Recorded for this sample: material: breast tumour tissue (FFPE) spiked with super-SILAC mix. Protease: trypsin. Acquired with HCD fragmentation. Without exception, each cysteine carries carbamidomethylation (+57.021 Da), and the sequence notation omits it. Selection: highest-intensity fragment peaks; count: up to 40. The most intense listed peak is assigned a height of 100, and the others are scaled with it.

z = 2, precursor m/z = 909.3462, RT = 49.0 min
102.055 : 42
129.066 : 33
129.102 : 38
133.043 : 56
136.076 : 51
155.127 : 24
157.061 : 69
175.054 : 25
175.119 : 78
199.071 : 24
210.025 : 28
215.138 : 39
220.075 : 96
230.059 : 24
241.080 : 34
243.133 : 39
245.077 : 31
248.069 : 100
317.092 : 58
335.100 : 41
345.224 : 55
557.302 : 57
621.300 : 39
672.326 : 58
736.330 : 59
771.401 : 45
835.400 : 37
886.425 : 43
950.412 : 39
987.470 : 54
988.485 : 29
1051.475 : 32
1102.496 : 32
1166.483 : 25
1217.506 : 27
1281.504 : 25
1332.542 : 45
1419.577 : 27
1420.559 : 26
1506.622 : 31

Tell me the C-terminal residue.
R, that is, arginine.

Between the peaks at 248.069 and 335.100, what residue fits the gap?
Here the gap is 87.031, a match for serine (S) with its residue mass of 87.032.

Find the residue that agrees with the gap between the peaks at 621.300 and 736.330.
Measured gap 115.030 versus residue mass 115.027: a match to aspartate (D).

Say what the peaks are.
175.119 (y1 +R) | 345.224 (y3 +GL) | 621.300 (y5 +M[+15.9949]E) | 736.330 (y6 +D) | 835.400 (y7 +V) | 950.412 (y8 +D) | 1051.475 (y9 +T) | 1166.483 (y10 +D) | 1281.504 (y11 +D) | 248.069 (b2 +CS) | 335.100 (b3 +S) | 557.302 (y5-CH4SO) | 672.326 (y6-CH4SO) | 771.401 (y7-CH4SO) | 886.425 (y8-CH4SO) | 987.470 (y9-CH4SO) | 1102.496 (y10-CH4SO) | 1419.577 (y13-CH4SO) | 1506.622 (y14-CH4SO) | 230.059 (b2-H2O) | 317.092 (b3-H2O) | 133.043 (a1) | 220.075 (a2) | 102.055 (immonium E)

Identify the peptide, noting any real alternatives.
CSSSDDDTDVDM[+15.9949]EGLR
Posterior probability: 0.99

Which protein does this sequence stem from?
Pre-B-cell leukemia transcription factor-interacting protein 1 (PBXIP1, Q96AQ6), residues 145 to 160.

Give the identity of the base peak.
The peak at m/z 248.069 is the ion b2, which here means the first 2 residues (CS), charge 1+.

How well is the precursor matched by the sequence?
The deviation from the calculated m/z of 909.3436 is +2.8 ppm.

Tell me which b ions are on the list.
b2 and b3.